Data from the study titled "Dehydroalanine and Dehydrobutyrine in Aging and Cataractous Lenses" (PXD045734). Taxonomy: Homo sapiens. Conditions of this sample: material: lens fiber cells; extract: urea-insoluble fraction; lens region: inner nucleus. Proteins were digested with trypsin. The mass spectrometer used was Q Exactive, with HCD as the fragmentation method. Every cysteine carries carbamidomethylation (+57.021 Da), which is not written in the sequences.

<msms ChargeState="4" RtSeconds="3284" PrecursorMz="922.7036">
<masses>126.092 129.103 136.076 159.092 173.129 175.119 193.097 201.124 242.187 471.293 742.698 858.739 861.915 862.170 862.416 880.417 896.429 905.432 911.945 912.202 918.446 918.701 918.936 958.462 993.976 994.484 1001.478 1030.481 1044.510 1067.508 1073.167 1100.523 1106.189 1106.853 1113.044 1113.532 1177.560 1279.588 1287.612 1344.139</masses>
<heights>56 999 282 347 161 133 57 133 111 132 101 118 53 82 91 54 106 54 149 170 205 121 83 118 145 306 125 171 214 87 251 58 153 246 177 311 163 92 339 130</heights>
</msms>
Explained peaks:
Y immonium: 136.076
W immonium: 159.092
a_2: 173.129
y_1: 175.119
b_2: 201.124
b_4: 471.293
y_21+++: 858.739
y_22+++: 896.429
precursor-NH3++++: 918.446
precursor-NH3++++ 13C: 918.701
y_23+++: 958.462
y_16++: 993.976
y_16++ 13C: 994.484
y_17++: 1044.510
y_27+++: 1073.167
y_28+++: 1106.189
y_18++: 1113.044
y_19++: 1177.560
y_21++: 1287.612
y_22++: 1344.139
Hits:
* SLK(carb)VESGAWIGYEHTSFCGQQFILERGEYPR [35%]
Neutral mass: 3686.785 Da